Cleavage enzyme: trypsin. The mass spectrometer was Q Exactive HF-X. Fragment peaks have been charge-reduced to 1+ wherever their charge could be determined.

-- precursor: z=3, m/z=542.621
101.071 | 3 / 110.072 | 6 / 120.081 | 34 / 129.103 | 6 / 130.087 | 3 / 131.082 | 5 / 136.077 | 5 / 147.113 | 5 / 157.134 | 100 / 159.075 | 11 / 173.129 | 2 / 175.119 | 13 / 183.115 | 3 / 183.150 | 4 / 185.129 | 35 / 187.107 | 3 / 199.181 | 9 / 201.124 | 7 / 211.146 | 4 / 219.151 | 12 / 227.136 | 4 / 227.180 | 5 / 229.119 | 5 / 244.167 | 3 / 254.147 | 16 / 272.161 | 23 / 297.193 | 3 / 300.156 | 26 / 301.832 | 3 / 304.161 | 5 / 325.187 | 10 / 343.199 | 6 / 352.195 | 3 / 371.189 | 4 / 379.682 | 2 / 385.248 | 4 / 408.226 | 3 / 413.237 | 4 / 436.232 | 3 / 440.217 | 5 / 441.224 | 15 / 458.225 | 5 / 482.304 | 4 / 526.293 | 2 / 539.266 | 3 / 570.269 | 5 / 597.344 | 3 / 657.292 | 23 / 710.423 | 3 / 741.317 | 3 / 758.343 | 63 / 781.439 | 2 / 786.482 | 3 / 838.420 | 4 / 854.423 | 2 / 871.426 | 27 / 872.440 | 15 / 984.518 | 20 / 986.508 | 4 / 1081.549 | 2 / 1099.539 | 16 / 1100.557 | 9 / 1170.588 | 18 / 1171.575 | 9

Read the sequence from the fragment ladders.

The precursor is at m/z 542.621, its charge is 3+, and its neutral mass is 1624.841 Da.

y series (read from the C-terminus; start 19.018, water plus a proton):
y1 175.119: +156.101 = R
y2 304.161: +129.042 = E
y3 441.224: +137.063 = H
y4 570.269: +129.045 = E
y5 657.292: +87.023 = S
y6 758.343: +101.051 = T
y7 871.426: +113.083 = L/I
y8 984.518: +113.092 = L/I
y9 1099.539: +115.021 = D
y10 1170.588: +71.049 = A
End of the y ladder to MH+: 455.26 = a stretch of undetermined residues

b-ion ladder, read starting at the N-terminus, from a single proton (1.007):
b2 185.129: +184.122 = possibly A + L/I
b3 272.161: +87.032 = S
b4 343.199: +71.038 = A

The complement of y 1170.588 lies 113.07 from b 343.199: L/I

That gives <184.122>SALADLLTSEHER; these steps do not settle the rest. Read L as L or I.

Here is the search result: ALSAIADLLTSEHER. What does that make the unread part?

The gap of 184.122 is AL, calculated 184.121.
Whole peptide: calculated 1624.842 Da, measured 1624.841.

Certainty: 99%
Assignments: 157.134 -> a2; 758.343 -> y6; 185.129 -> b2; 871.426 -> y7; 300.156 -> int IAD; 657.292 -> y5; 272.161 -> b3; 984.518 -> y8; 1170.588 -> y10; 1099.539 -> y9; 254.147 -> b3-H2O; 441.224 -> y3; 175.119 -> y1; 325.187 -> b4-H2O; 201.124 -> int LS; 110.072 -> imm H; 343.199 -> b4; 304.161 -> y2; 229.119 -> int DL; 570.269 -> y4; 385.248 -> int LSAI; 741.317 -> y6-NH3; 244.167 -> a3; 183.115 -> int LS-H2O; 379.682 -> y6(2+); 173.129 -> int LS-CO